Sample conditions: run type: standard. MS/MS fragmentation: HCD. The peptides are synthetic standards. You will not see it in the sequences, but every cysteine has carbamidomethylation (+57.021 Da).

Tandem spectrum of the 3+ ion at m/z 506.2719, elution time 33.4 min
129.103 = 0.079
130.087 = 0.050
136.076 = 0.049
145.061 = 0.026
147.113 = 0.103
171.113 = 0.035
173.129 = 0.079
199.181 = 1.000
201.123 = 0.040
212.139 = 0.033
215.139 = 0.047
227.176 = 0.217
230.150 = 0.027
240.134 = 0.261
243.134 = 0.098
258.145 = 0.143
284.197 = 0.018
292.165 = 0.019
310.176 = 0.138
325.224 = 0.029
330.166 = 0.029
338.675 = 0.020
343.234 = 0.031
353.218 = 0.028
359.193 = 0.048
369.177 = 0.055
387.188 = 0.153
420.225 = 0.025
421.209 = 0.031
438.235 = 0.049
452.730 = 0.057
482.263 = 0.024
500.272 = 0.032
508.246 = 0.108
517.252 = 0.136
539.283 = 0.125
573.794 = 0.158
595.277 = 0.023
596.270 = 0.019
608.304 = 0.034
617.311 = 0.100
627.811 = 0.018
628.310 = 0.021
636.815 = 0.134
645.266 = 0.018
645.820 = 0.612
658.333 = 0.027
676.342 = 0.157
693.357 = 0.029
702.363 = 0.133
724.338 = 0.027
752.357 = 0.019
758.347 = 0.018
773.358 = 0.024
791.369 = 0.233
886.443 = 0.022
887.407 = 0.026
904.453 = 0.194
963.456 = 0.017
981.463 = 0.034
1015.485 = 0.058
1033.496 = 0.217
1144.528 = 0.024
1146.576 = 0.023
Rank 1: LLGSIEIDHTQYK (confident)
PTMs: none | Elemental formula: C68H109N17O22 | Calculated monoisotopic mass: 1515.7933 Da | Precursor error: +0.4 ppm | Order not fixed by the main ion series: none
What each peak is:
129.103 = 0.079 = y1-H2O
130.087 = 0.050 = y1-NH3
136.076 = 0.049 = immonium Y
145.061 = 0.026 = internal GS
147.113 = 0.103 = y1
171.113 = 0.035 = internal LG
173.129 = 0.079 = internal SI-CO
199.181 = 1.000 = a2
201.123 = 0.040 = internal SI
212.139 = 0.033 = unknown
215.139 = 0.047 = internal IE-CO
227.176 = 0.217 = b2
230.150 = 0.027 = unknown
240.134 = 0.261 = internal LGS-H2O
243.134 = 0.098 = internal IE
258.145 = 0.143 = internal LGS
284.197 = 0.018 = b3
292.165 = 0.019 = y2-H2O
310.176 = 0.138 = y2
325.224 = 0.029 = unknown
330.166 = 0.029 = internal SIE
338.675 = 0.020 = y5(2+)
343.234 = 0.031 = unknown
353.218 = 0.028 = b4-H2O
359.193 = 0.048 = unknown
369.177 = 0.055 = unknown
387.188 = 0.153 = internal GSIE
420.225 = 0.025 = y3-H2O
421.209 = 0.031 = y3-NH3
438.235 = 0.049 = y3
452.730 = 0.057 = y7(2+)
482.263 = 0.024 = unknown
500.272 = 0.032 = precursor-H2O(3+)
508.246 = 0.108 = y8-H2O(2+)
517.252 = 0.136 = y8(2+)
539.283 = 0.125 = y4
573.794 = 0.158 = y9(2+)
595.277 = 0.023 = unknown
596.270 = 0.019 = unknown
608.304 = 0.034 = y10-H2O(2+)
617.311 = 0.100 = y10(2+)
627.811 = 0.018 = unknown
628.310 = 0.021 = unknown
636.815 = 0.134 = y11-H2O(2+)
645.266 = 0.018 = unknown
645.820 = 0.612 = y11(2+)
658.333 = 0.027 = y5-H2O
676.342 = 0.157 = y5
693.357 = 0.029 = y12-H2O(2+)
702.363 = 0.133 = y12(2+)
724.338 = 0.027 = unknown
752.357 = 0.019 = unknown
758.347 = 0.018 = unknown
773.358 = 0.024 = y6-H2O
791.369 = 0.233 = y6
886.443 = 0.022 = y7-H2O
887.407 = 0.026 = unknown
904.453 = 0.194 = y7
963.456 = 0.017 = unknown
981.463 = 0.034 = unknown
1015.485 = 0.058 = y8-H2O
1033.496 = 0.217 = y8
1144.528 = 0.024 = unknown
1146.576 = 0.023 = y9